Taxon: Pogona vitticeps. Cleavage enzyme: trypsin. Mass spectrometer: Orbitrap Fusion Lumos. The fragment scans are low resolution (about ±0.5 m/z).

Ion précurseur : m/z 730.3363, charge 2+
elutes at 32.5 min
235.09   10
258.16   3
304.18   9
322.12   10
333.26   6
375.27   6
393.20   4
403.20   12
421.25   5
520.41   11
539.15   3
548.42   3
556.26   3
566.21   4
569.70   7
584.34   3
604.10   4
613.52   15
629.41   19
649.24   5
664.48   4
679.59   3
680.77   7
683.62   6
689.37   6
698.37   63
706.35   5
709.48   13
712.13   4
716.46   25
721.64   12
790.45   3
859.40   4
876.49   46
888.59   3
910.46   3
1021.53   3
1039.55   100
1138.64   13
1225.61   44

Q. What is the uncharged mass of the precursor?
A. 1458.658 Da, obtained as 2 × (m/z − 1.00728).

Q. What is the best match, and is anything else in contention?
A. {"SM[Oxidation]SVYC[Carbamidomethyl]SPAKASR": "99%"}

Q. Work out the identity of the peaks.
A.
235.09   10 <b2>
258.16   3 <unassigned>
304.18   9 <b3-H2O>
322.12   10 <b3>
333.26   6 <y3>
375.27   6 <unassigned>
393.20   4 <a4>
403.20   12 <b4-H2O>
421.25   5 <b4>
520.41   11 <y9 2+>
539.15   3 <unassigned>
548.42   3 <unassigned>
556.26   3 <a5>
566.21   4 <b5-H2O>
569.70   7 <unassigned>
584.34   3 <b5>
604.10   4 <unassigned>
613.52   15 <y11 2+>
629.41   19 <y6>
649.24   5 <unassigned>
664.48   4 <unassigned>
679.59   3 <unassigned>
680.77   7 <unassigned>
683.62   6 <unassigned>
689.37   6 <unassigned>
698.37   63 <unassigned>
706.35   5 <unassigned>
709.48   13 <unassigned>
712.13   4 <unassigned>
716.46   25 <y7>
721.64   12 <precursor-H2O 2+>
790.45   3 <unassigned>
859.40   4 <y8-NH3>
876.49   46 <y8>
888.59   3 <unassigned>
910.46   3 <b8-H2O>
1021.53   3 <y9-H2O>
1039.55   100 <y9>
1138.64   13 <y10>
1225.61   44 <y11>

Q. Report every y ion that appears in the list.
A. y3, y6, y7, y8, y9, y10 and y11.